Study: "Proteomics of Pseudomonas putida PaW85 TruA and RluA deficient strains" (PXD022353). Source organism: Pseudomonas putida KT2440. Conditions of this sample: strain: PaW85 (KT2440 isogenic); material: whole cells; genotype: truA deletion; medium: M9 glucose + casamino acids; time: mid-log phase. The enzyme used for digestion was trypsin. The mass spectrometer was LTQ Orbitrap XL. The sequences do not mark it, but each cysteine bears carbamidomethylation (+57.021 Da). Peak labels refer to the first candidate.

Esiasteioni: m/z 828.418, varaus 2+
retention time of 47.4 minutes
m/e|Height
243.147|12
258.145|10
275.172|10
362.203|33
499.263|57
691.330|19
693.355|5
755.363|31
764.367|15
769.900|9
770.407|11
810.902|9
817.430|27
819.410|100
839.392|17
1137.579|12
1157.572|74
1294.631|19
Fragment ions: y2 (275.172) | y3 (362.203) | y4 (499.263) | y10 (1137.579) | y12(2+) (693.355) | b9 (817.430) | b12 (1157.572) | b13 (1294.631) | b14(2+) (691.330) | b15(2+) (755.363) | y2-NH3 (258.145) | parent-H2O(2+) (819.410)
Candidate: GGGVTFAARPQDHSQK
Confidence: 0.90
Formula: C70H110N24O23 | Calculated mass: 1654.8176 Da | Matched intensity: 84% | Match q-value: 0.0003 | Organism: Pseudomonas putida | Precursor neutral mass: 1654.821 Da